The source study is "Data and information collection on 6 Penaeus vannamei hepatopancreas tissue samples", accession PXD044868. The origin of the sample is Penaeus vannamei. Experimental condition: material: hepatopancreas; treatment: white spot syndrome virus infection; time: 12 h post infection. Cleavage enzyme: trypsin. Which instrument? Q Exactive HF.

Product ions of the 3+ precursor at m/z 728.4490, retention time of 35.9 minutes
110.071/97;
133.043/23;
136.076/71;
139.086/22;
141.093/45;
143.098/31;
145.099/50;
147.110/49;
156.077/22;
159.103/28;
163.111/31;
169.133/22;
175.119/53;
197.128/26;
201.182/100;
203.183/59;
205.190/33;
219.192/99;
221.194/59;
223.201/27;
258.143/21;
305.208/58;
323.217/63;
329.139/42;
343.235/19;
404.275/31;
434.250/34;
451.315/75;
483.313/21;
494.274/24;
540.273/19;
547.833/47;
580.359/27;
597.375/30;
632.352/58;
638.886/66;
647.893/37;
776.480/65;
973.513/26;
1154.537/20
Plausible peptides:
1) (+304.21)-K(+304.21)VEEVTLPVEK(+304.21) [98%]
Elemental formula: C78[13C]21H171N22[15N]3O28 | Theoretical neutral mass: 2182.3341 Da | Cleavages seen: 7 of 10 | Neutral mass: 2182.325 Da | Termini: one end was not made by the enzyme | Stretches of unproven order: K1-E3, P8-V9
Ions assigned:
451.32 → y1
580.36 → y2
776.48 → y4
483.31 → b3 2+
547.83 → b4 2+
597.38 → b5 2+
647.89 → b6 2+
638.89 → b6-H2O 2+